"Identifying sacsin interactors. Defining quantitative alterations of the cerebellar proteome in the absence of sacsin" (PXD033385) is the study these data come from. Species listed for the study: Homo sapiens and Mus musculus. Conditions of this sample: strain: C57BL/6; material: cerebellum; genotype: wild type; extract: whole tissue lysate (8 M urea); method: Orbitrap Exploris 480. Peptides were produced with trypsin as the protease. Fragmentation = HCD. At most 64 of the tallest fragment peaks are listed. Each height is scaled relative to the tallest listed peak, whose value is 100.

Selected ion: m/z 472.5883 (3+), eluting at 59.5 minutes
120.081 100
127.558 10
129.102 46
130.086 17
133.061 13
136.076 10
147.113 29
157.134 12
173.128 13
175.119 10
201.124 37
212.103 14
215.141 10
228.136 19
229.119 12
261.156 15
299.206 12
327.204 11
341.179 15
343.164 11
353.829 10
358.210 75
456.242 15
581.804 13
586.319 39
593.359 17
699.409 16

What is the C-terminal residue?
Lysine, i.e. K.

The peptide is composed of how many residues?
The peptide has 13 residues.

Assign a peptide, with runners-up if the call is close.
LGGVEFNIDLPNK
ID confidence: 0.99

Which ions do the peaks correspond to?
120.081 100 imm. F
127.558 10 ?
129.102 46 y1-18
130.086 17 y1-17
133.061 13 ?
136.076 10 ?
147.113 29 y1
157.134 12 ?
173.128 13 ?
175.119 10 ?
201.124 37 VE-28 internal
212.103 14 PN internal
215.141 10 ?
228.136 19 b3
229.119 12 VE internal
261.156 15 y2
299.206 12 ?
327.204 11 b4
341.179 15 y3-17
343.164 11 NID internal
353.829 10 ?
358.210 75 y3
456.242 15 b5
581.804 13 ?
586.319 39 y5
593.359 17 ?
699.409 16 y6